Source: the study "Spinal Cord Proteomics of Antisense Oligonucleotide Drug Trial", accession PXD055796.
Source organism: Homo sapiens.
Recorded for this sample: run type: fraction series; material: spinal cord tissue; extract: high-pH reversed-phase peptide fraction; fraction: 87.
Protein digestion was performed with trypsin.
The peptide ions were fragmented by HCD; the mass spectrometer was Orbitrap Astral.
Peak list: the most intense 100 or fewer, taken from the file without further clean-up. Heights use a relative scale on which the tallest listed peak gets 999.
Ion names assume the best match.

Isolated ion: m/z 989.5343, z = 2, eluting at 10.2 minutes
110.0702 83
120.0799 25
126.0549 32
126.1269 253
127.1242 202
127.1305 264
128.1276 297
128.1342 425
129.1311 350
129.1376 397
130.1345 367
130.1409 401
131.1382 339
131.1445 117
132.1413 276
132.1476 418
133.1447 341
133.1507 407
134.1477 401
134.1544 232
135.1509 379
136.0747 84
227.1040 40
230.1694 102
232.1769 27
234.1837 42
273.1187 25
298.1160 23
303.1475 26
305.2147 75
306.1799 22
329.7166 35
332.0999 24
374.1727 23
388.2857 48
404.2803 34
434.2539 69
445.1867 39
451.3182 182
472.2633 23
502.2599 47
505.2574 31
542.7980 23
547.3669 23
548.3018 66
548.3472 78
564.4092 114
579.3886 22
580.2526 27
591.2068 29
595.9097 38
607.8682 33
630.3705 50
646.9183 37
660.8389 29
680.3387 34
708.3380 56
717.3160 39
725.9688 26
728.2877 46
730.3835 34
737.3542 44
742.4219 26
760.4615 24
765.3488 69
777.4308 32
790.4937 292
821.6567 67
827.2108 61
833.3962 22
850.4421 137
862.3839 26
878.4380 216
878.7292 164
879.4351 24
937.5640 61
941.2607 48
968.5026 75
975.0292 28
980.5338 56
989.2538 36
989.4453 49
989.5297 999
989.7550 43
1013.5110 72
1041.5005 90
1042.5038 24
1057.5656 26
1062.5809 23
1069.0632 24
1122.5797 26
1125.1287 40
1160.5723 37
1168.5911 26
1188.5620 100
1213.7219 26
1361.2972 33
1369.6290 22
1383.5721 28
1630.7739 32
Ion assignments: y1 (451.3182), y2 (564.4092), y4 (790.4937), y5 (937.5640), y7 (1213.7219), b1 (434.2539), b2 (548.3018), b3 (708.3380), b4 (765.3488), b5 (878.4380), b6 (1041.5005), b7 (1188.5620), y2-NH3 (547.3669), a3 (680.3387), a4 (737.3542), a5 (850.4421), a7 (1160.5723), p-H2O(2+) (980.5338), p(2+) (989.5297), internal NC[Carbamidomethyl]G (332.0999), internal FPE (374.1727), internal NC[Carbamidomethyl]GI (445.1867), immonium F (120.0799), immonium Y (136.0747), intact tag (305.2147), reporter (126.1269), reporter (127.1242), reporter (127.1305), reporter (128.1276), reporter (128.1342), reporter (129.1311), reporter (129.1376), reporter (130.1345), reporter (130.1409), reporter (131.1382), reporter (131.1445), reporter (132.1413), reporter (132.1476), reporter (133.1447), reporter (133.1507), reporter (134.1477), reporter (134.1544), reporter (135.1509), b5 13C (879.4351), b6 13C (1042.5038)
Proposed sequence: [TMTpro]-ENC[Carbamidomethyl]GIYFPEIK[TMTpro]
Confidence: 0.99
PTMs: a TMTpro tag on the N-terminus, carbamidomethylation on C3 and a TMTpro tag on K11
Monoisotopic mass: 1977.0527 Da
Precursor mass error: +0.7 ppm
Matched intensity: 80%
Bond coverage: 9 of 10
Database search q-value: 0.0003
Taxon: Homo sapiens